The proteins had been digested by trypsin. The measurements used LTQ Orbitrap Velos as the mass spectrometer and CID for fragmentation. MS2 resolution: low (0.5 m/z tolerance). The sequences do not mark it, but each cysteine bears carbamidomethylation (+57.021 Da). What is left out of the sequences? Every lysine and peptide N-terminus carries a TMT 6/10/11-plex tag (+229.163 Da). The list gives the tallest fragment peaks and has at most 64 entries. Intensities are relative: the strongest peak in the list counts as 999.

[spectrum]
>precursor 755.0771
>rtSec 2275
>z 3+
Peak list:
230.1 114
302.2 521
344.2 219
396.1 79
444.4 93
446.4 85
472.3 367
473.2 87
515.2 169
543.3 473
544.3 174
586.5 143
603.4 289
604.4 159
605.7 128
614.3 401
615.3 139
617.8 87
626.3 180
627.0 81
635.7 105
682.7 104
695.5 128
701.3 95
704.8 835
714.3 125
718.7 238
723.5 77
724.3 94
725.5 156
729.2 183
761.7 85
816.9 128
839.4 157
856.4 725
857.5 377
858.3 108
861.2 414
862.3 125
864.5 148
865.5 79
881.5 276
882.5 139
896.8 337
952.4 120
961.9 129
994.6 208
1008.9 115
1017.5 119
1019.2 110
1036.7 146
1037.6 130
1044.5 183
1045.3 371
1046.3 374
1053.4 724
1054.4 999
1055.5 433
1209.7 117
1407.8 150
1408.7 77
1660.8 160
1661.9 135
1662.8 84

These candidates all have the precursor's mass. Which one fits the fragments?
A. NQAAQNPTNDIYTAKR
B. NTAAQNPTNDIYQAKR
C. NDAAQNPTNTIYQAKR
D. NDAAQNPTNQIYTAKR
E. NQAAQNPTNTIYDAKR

NQAAQNPTNTIYDAKR, choice E.

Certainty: 0.99
Peak identities: 302.2 [y3++], 344.2 [b1], 472.3 [b2], 473.2 [b2 isotope], 543.3 [b3], 544.3 [b3 isotope], 603.4 [y3], 605.7 [y8++], 614.3 [b4], 615.3 [b4 isotope], 626.3 [b10-H2O++], 635.7 [b10++], 695.5 [y10-H2O++], 704.8 [y10++], 724.3 [b5-H2O], 725.5 [b5-NH3], 761.7 [y11++], 839.4 [b6-NH3], 856.4 [b6], 857.5 [b6 isotope], 861.2 [y13++], 864.5 [y5-NH3], 865.5 [y5-NH3 isotope], 881.5 [y5], 882.5 [y5 isotope], 896.8 [y14++], 994.6 [y6], 1045.3 [b15++], 1054.4 [b8], 1055.5 [b8 isotope], 1209.7 [y8], 1407.8 [y10], 1408.7 [y10 isotope], 1660.8 [b13], 1661.9 [b13 isotope]